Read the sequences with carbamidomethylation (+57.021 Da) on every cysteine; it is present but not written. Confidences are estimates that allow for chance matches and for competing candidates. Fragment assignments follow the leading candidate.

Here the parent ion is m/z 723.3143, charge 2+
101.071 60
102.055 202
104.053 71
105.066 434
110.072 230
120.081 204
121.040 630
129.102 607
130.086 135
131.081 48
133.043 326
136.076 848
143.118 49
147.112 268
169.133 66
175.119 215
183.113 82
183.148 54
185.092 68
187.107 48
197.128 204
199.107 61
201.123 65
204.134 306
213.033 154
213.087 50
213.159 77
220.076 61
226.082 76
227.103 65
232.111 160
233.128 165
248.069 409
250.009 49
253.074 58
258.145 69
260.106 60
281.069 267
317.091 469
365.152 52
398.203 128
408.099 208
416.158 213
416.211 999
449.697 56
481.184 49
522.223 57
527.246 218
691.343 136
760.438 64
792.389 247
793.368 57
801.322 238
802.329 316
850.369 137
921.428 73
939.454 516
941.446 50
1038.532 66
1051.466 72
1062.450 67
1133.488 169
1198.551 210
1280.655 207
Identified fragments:
147.112  y1 +K
204.134  y2 +G
416.211  y4 +PN[Deamidated]
691.343  y6 +FQ
792.389  y7 +T
939.454  y8 +F
1038.532  y9 +V
1198.551  y10 +C
248.069  b2 +SC
408.099  b3 +C
129.102  y1-H2O
130.086  y1-NH3
187.107  y2-NH3
398.203  y4-H2O
527.246  y5-NH3
220.076  a2
101.071  Imm-Q
120.081  Imm-F
133.043  Imm-C(cam)
Likeliest peptide: SCCVFTFQPN[Deamidated]GK (prob. 98%)
Mods: deamidation on N10; Molecular formula: C62H92N16O20S2; Calculated monoisotopic mass: 1444.6115 Da; Bond coverage: 8 of 11; Protein: Tripartite motif-containing protein 3 (Trim3, Q9R1R2); Residues: 596-607; Species: Mus musculus; Measured neutral mass: 1444.614 Da

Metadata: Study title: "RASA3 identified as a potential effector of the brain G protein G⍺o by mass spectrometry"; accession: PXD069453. This one is from Mus musculus. Conditions of this sample: material: whole brain lysate immunoprecipitate; treatment: anti-Gαo IP, GTPγS; dose: 100 µM nucleotide; extract: gel plug in-gel tryptic digest. Digestion enzyme: trypsin. Acquisition was done on Q Exactive Plus.